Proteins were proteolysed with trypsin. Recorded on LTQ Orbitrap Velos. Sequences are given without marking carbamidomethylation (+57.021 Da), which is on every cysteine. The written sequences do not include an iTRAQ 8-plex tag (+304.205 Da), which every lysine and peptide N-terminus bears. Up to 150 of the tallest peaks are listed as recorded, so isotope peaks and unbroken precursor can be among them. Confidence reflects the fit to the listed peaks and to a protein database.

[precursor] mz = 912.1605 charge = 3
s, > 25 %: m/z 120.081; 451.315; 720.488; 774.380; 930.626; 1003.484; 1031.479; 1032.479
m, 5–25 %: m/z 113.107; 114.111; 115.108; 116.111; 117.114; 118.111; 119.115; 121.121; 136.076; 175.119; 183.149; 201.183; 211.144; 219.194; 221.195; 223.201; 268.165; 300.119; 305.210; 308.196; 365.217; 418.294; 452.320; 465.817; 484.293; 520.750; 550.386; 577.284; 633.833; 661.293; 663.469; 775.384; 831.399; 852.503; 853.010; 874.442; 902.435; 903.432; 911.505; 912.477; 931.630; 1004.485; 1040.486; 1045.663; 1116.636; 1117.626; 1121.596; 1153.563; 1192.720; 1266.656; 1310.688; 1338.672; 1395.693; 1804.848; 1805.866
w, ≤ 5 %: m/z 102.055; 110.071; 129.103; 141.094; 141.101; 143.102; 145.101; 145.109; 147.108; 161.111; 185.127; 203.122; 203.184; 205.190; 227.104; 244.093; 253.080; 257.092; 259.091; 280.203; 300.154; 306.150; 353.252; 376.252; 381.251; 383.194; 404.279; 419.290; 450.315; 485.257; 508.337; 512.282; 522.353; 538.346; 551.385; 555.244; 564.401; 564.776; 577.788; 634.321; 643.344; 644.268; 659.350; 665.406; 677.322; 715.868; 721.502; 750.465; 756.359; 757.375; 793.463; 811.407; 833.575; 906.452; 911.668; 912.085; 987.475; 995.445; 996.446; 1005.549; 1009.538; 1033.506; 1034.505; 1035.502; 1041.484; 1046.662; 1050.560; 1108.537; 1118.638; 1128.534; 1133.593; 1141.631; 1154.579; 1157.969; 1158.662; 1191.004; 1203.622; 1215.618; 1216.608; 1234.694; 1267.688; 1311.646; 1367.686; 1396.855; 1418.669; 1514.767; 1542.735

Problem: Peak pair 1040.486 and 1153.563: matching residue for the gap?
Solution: Subtraction gives 113.077, which matches the residue mass of leucine or isoleucine (L/I) (113.084).

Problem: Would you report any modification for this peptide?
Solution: Yes. Modification entry: oxidation on M6.

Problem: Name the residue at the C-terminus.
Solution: Lysine (K)

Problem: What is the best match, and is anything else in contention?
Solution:
1. VADSTM(ox)DLLYALAEQQDVK (90%)

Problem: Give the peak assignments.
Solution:
mz,ion
451.315,y1
550.386,y2
116.111,reporter ion
121.121,reporter ion
115.108,reporter ion
113.107,reporter ion
136.076,imm. Y
305.210,whole tag
114.111,reporter ion
1040.486,b7
117.114,reporter ion
118.111,reporter ion
119.115,reporter ion
1266.656,b9
1153.563,b8
452.320,y1 13C
1121.596,y7
102.055,imm. E
659.350,b4-H2O
404.279,b1
1050.560,y6
793.463,y4
665.406,y3
551.385,y2 13C
1041.484,b7 13C
1234.694,y8

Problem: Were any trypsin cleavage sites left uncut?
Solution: There are none.

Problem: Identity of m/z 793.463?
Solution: m/z 793.463, ion y4, the last 4 residues (QDVK), charge 1+.

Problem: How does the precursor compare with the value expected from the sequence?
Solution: Referenced to the computed m/z of 912.1525, the error is +8.8 ppm.